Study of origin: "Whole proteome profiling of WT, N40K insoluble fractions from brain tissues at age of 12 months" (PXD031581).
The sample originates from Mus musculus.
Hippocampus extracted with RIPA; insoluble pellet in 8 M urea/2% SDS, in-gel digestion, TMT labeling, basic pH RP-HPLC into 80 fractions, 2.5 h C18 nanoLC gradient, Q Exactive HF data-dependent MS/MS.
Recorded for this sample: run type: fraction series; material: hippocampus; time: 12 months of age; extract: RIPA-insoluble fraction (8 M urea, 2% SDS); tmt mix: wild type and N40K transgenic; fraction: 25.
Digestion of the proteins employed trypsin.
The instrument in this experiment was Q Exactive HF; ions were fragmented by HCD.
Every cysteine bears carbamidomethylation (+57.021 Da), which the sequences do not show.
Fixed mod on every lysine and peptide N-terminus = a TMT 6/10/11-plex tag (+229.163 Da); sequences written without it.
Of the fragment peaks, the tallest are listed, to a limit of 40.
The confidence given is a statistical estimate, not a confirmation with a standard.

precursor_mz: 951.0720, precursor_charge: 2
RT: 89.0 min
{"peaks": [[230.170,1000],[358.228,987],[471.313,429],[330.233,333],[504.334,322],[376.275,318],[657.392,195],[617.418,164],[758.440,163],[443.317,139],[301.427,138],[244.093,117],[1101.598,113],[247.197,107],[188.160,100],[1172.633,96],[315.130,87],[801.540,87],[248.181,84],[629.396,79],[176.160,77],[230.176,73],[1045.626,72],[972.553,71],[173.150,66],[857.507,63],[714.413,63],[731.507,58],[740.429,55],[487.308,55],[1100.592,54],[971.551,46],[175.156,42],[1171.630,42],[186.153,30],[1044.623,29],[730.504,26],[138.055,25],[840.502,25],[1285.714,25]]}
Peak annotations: 376.275 -> y1 +K; 504.334 -> y2 +Q; 617.418 -> y3 +I; 730.504 -> y4 +L; 801.540 -> y5 +A; 1044.623 -> y7 +NE; 358.228 -> b1 +Q; 471.313 -> b2 +I; 657.392 -> b3 +W; 758.440 -> b4 +T; 857.507 -> b5 +V; 971.551 -> b6 +N; 1100.592 -> b7 +E; 1171.630 -> b8 +A; 487.308 -> y2-NH3; 740.429 -> b4-H2O; 330.233 -> a1; 443.317 -> a2; 629.396 -> a3; 244.093 -> int NE; 315.130 -> int NEA; 230.170 -> cleaved tag
Best candidate: QIWTVNEALIQK (confidence 0.99)
Molecular formula: C82[13C]8H147N19[15N]2O23 | Calculated monoisotopic mass: 1900.1188 Da | Bonds covered: 11 of 11 | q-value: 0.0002 | Protein match: Probable E3 ubiquitin-protein ligase HERC4 (Herc4, Q6PAV2) | Position in protein: 398-409 | Organism: Mus musculus | Observed mass: 1900.129 Da